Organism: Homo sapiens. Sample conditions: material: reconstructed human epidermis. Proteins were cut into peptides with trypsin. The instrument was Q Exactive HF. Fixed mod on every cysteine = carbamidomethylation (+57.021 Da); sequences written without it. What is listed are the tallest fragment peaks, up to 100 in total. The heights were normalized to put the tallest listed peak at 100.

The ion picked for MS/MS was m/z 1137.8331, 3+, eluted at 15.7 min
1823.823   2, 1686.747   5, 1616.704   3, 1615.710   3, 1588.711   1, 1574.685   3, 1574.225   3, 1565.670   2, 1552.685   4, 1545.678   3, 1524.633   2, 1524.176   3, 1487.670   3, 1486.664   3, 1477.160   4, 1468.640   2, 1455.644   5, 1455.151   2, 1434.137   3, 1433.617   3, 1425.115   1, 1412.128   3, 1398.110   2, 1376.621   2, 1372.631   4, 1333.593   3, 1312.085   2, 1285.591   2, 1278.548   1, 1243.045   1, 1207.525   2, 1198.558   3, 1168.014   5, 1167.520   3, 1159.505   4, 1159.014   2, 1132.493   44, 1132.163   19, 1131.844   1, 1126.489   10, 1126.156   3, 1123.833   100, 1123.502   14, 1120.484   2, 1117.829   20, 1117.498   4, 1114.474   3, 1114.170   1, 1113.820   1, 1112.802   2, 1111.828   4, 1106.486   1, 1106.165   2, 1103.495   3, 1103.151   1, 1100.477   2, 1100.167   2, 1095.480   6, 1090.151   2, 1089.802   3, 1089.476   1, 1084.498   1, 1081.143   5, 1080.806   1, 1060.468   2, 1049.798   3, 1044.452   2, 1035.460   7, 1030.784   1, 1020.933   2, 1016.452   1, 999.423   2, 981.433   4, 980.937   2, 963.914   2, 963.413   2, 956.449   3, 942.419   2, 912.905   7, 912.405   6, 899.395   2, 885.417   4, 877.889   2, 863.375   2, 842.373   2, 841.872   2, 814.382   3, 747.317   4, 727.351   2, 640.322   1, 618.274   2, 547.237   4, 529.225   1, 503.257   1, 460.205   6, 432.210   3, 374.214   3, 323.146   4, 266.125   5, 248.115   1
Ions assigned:
| m/z | ion |
|---|---|
| 248.115 | b(3)-H2O |
| 266.125 | b(3) |
| 323.146 | b(4) |
| 374.214 | y(3) |
| 432.210 | a(5) |
| 460.205 | b(5) |
| 503.257 | y(4) |
| 529.225 | b(6)-H2O |
| 547.237 | b(6) |
| 618.274 | b(7) |
| 640.322 | y(5) |
| 727.351 | y(6) |
| 747.317 | b(8) |
| 814.382 | y(7) |
| 863.375 | b(17) 2+ |
| 885.417 | y(8) |
| 912.405 | y(18) 2+ |
| 912.905 | y(18) 2+ M+1 |
| 956.449 | y(9) |
| 963.413 | b(19) 2+ |
| 963.914 | b(19) 2+ M+1 |
| 980.937 | y(19) 2+ |
| 981.433 | y(19) 2+ M+1 |
| 1060.468 | b(11)-H2O |
| 1103.495 | y(22) 2+ |
| 1132.163 | precursor-NH3 3+ |
| 1132.493 | precursor-NH3 3+ M+1 |
| 1159.014 | y(23)-NH3 2+ |
| 1159.505 | y(23)-NH3 2+ M+1 |
| 1167.520 | y(23) 2+ |
| 1168.014 | y(23) 2+ M+1 |
| 1198.558 | y(12) |
| 1285.591 | y(13) |
| 1372.631 | y(14) |
| 1433.617 | b(15)-H2O |
| 1468.640 | y(15)-H2O |
| 1486.664 | y(15) |
| 1487.670 | y(15) M+1 |
| 1615.710 | y(16) |
| 1616.704 | y(16) M+1 |
| 1686.747 | y(17) |
| 1823.823 | y(18) |
Ranked matches:
* AGHGHSAESSR(cit)QSGTHHAENSSGGQAASSHEQAR (prob. 95%)
Explained intensity: 41%
Bond coverage: 23 of 33
Species: Homo sapiens